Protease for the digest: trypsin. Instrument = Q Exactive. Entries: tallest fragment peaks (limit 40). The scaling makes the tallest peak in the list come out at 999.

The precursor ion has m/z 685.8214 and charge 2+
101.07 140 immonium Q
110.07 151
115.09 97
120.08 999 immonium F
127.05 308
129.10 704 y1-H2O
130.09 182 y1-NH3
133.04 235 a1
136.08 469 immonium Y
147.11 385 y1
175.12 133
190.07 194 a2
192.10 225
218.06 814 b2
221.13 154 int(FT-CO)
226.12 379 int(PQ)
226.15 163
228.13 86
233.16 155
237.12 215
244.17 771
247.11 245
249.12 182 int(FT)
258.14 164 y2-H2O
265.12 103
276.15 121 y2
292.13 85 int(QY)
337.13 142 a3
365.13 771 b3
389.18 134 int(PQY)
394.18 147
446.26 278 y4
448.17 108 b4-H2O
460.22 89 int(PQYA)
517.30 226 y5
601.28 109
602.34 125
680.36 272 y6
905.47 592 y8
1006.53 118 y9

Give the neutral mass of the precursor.
From (m/z − 1.00728) × 2 we get 1369.628 Da.

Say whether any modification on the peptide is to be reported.
Yes, namely carbamidomethylation on C1.

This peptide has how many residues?
12 amino acid residues.

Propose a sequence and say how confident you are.
C[+57.0215]GFTPQYAGLEK
Confidence: near certain, 99%